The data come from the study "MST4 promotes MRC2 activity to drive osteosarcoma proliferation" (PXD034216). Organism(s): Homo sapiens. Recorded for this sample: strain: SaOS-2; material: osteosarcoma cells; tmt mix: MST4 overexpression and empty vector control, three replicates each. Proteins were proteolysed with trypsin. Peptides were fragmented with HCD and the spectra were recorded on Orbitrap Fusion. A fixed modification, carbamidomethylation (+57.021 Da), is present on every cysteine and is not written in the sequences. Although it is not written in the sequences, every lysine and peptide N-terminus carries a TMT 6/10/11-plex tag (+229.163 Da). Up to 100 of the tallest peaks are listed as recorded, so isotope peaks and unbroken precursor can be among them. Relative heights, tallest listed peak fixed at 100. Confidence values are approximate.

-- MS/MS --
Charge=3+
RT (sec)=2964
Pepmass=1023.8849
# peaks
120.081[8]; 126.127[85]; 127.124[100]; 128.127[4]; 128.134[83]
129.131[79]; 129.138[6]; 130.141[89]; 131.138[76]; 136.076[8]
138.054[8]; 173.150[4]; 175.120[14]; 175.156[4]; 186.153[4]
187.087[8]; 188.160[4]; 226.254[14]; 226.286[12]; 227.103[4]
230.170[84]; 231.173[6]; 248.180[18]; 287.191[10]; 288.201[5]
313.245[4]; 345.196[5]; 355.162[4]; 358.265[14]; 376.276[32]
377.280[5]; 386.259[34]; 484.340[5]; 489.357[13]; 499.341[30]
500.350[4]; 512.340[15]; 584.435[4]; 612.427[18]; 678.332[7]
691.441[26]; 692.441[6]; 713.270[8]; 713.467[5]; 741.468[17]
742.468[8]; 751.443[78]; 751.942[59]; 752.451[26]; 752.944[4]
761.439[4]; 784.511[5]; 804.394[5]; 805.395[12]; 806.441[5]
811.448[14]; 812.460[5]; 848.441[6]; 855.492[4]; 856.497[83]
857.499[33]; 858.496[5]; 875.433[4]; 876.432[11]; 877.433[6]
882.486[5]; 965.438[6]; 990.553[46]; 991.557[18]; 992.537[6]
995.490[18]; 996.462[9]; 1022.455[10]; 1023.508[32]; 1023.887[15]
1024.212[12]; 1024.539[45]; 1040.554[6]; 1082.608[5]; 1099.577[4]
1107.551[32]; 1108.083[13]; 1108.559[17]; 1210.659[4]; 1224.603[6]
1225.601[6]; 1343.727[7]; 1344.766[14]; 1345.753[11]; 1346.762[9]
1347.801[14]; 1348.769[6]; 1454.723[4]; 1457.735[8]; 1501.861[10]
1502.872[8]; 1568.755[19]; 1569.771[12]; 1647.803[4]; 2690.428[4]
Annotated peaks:
m/z 376.276: y(1) +K
m/z 489.357: y(2) +L
m/z 691.441: y(4) +AM
m/z 990.553: y(7) +PSD
m/z 1347.801: y(8) +K
m/z 1501.861: y(10) +PG
m/z 751.443: y(10)^2
m/z 287.191: b(1) +G
m/z 386.259: b(2) +V
m/z 499.341: b(3) +L
m/z 612.427: b(4) +L
m/z 741.468: b(5) +E
m/z 856.497: b(6) +D
m/z 1082.608: b(8) +PE
m/z 1210.659: b(9) +Q
m/z 1568.755: b(13)
m/z 1040.554: b(16)^2 +PGK
m/z 1647.803: b(14)-H2O
m/z 358.265: a(2)
m/z 584.435: a(4)
m/z 1023.887: prec^3
m/z 227.103: int(PE)
m/z 355.162: int(PEQ)
m/z 512.340: int(PGK)
m/z 811.448: int(PGKPSD)
m/z 230.170: tag ion
m/z 126.127: reporter
m/z 127.124: reporter
m/z 128.127: reporter
m/z 128.134: reporter
m/z 129.131: reporter
m/z 129.138: reporter
m/z 130.141: reporter
m/z 131.138: reporter
m/z 231.173: tag ion iso1
m/z 377.280: y(1) iso1
m/z 692.441: y(4) iso1
m/z 742.468: b(5) iso1
m/z 751.942: y(10)^2 iso1
m/z 857.499: b(6) iso1
m/z 858.496: b(6) iso2
m/z 991.557: y(7) iso1
m/z 1502.872: y(10) iso1
m/z 1569.771: b(13) iso1
Suggested sequence: GVLLEDPEQGGEDPGKPSDAMLK, 99%
Modified residues: only the fixed ones | Elemental formula: C125[13C]12H224N29[15N]3O44S | Calculated mass: 3068.6309 Da | Precursor mass error: +0.7 ppm | Share of listed intensity explained: 71% | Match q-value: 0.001 | Protein's organism: Homo sapiens | Measured neutral mass: 3068.633 Da | Order not shown by the fragments: P7-E8, G10-D13, P14-G15, P17-D19, A20-M21